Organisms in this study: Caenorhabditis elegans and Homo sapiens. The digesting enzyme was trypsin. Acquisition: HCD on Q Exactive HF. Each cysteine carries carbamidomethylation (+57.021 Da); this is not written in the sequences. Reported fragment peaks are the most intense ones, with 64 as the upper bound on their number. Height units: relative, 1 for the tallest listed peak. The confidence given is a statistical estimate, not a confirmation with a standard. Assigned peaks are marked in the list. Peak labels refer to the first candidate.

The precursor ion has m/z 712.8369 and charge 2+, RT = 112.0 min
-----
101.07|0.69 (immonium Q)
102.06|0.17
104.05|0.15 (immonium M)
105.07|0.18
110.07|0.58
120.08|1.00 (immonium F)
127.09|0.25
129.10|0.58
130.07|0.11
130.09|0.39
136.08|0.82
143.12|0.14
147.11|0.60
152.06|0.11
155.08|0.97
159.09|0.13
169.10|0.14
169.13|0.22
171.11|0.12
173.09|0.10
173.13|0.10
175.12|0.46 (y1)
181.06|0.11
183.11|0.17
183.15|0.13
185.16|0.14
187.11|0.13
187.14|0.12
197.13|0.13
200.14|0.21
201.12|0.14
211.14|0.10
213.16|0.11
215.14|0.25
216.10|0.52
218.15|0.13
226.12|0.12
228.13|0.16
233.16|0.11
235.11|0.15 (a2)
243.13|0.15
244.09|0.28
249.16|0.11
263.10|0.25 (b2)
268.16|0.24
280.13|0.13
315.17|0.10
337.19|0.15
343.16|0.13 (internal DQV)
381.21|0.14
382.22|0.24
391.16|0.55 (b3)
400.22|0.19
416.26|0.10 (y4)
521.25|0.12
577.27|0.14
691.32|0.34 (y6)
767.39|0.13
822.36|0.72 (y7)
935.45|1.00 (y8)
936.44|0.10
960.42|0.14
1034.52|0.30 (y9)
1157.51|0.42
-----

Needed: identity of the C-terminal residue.
Arginine, R.

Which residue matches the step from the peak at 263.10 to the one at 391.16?
A residue mass of 128.06, that of glutamine (Q), matches the observed gap of 128.06.

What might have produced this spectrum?
* FDQVLMN(+0.98)CGLAR 85%

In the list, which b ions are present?
b2 and b3.

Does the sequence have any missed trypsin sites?
The peptide contains none.

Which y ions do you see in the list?
y1, y4, y6, y7, y8 and y9.